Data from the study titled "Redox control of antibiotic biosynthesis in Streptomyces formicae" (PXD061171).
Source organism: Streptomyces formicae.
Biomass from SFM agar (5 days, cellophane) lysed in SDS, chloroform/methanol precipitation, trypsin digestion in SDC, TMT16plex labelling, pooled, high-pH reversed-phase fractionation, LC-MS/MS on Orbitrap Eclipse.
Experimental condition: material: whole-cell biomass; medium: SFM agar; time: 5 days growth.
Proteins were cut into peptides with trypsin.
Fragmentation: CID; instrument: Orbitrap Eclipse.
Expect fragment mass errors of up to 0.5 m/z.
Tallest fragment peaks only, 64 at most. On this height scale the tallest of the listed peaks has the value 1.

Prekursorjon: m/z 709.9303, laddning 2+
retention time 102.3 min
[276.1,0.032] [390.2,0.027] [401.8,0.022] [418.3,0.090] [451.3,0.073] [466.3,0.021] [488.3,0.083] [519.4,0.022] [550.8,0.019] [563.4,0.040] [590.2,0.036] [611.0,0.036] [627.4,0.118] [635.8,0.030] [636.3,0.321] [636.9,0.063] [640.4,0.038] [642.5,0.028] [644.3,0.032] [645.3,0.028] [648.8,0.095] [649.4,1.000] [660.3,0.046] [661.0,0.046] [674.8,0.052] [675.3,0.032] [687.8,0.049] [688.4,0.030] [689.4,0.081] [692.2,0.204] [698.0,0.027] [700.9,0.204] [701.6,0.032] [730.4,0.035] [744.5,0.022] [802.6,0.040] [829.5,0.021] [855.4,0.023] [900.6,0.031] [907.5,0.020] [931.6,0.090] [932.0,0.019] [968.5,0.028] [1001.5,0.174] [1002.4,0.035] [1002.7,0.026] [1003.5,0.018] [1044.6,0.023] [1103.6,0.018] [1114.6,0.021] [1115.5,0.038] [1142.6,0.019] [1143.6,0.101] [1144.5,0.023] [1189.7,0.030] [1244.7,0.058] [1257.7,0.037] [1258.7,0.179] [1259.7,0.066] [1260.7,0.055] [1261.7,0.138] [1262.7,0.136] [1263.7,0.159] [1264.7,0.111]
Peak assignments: [(488.3, "y4"), (730.4, "y6 +LE"), (829.5, "y7 +V"), (900.6, "y8 +A"), (1001.5, "y9 +T"), (418.3, "b1 +[TMTpro]-I"), (519.4, "b2 +T"), (590.2, "b3 +A"), (689.4, "b4 +V"), (802.6, "b5 +L"), (931.6, "b6 +E"), (1244.7, "b9 +ALE"), (390.2, "a1"), (700.9, "p-H2O++"), (1002.4, "y9 iso1")]
Putative peptide: [TMTpro]-ITAVLEALER
P(correct): 99%
Molecular formula: C57[13C]7H112N14[15N]2O19 | Mass error: -0.3 ppm | Share of listed intensity explained: 21% | Backbone bonds with an ion: 7 of 9 | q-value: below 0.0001 | Organism: Streptomyces formicae